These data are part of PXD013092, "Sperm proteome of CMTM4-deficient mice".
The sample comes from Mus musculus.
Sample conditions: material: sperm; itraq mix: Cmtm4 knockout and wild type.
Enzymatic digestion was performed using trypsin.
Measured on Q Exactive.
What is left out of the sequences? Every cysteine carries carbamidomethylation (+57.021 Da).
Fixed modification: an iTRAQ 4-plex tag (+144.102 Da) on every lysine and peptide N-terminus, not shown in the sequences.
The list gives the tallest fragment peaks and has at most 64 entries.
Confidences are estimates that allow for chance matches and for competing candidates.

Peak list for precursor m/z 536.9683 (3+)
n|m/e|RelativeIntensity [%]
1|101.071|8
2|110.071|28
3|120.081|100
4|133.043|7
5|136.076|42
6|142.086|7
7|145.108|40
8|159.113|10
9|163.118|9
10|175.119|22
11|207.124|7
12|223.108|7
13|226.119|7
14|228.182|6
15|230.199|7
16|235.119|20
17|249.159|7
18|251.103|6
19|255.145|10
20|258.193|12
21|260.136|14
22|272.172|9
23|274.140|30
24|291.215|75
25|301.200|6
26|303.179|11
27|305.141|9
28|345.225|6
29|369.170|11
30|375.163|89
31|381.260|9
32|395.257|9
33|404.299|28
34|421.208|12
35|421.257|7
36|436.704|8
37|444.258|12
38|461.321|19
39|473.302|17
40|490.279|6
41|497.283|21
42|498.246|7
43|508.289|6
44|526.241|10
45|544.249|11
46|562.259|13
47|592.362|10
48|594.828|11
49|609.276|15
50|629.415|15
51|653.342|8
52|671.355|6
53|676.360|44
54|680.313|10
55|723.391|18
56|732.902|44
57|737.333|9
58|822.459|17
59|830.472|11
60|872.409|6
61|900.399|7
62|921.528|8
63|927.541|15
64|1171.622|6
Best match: IYSYVVSRPQPR, probability 99%
PTMs: only the fixed ones; Chemical formula: C71[13C]3H117N20[15N]O19; Error: -4.6 ppm; Explained intensity: 29%; Protein: FAS-associated factor 2 (Faf2, Q3TDN2); Location: 78-89; Species: Mus musculus; Precursor neutral mass: 1607.883 Da
Identified fragments: 175.12 y1 | 272.17 y2 | 497.28 y4 | 594.83 y10 2+ | 676.36 y11 2+ | 258.19 b1 | 421.26 b2 | 508.29 b3 | 671.36 b4 | 255.15 y2-NH3 | 723.39 y6-NH3 | 822.46 y7-NH3 | 921.53 y8-NH3 | 1171.62 y10-NH3 | 490.28 b3-H2O | 653.34 b4-H2O | 230.20 a1 | 101.07 imm. Q | 136.08 imm. Y | 145.11 tag ion